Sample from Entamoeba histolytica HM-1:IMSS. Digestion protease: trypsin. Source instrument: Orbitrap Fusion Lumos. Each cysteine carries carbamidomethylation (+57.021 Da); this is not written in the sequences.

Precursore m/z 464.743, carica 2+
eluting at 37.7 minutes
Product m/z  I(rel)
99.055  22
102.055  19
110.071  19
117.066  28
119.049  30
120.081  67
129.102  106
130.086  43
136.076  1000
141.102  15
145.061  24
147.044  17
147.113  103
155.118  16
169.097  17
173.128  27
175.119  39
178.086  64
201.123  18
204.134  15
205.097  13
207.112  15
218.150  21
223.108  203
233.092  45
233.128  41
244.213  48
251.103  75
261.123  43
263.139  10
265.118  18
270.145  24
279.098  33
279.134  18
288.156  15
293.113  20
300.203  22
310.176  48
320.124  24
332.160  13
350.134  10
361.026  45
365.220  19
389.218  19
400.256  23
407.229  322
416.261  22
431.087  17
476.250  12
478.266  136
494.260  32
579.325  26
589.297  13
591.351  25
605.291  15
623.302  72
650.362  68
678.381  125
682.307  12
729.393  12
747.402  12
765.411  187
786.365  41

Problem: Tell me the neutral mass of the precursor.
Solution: 927.471 Da, calculated as (m/z − 1.00728) × 2.

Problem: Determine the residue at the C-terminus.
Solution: Lysine (K)

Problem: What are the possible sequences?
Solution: YSSIAPYK
Estimated confidence: 99%
Not ruled out: none in contention

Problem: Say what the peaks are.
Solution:
| m/z | ion |
|---|---|
| 129.102 | y(1)-H2O |
| 130.086 | y(1)-NH3 |
| 136.076 | imm Y |
| 141.102 | int AP-CO |
| 147.113 | y(1) |
| 169.097 | int AP |
| 173.128 | int SI-CO |
| 201.123 | int SI |
| 223.108 | a(2) |
| 233.092 | b(2)-H2O |
| 233.128 | int PY-CO |
| 251.103 | b(2) |
| 261.123 | int PY |
| 270.145 | int SSI-H2O |
| 288.156 | int SSI |
| 310.176 | y(2) |
| 320.124 | b(3)-H2O |
| 332.160 | int APY |
| 389.218 | y(3)-H2O |
| 407.229 | y(3) |
| 478.266 | y(4) |
| 591.351 | y(5) |
| 678.381 | y(6) |
| 747.402 | y(7)-H2O |
| 765.411 | y(7) |
Another precursor seems to contribute: GSYEEFAK/2 at m/z 465.71, with b(2) 145.061, y(2) 218.150, y(3) 365.220, y(4) 494.260, y(5) 623.302, y(6) 786.365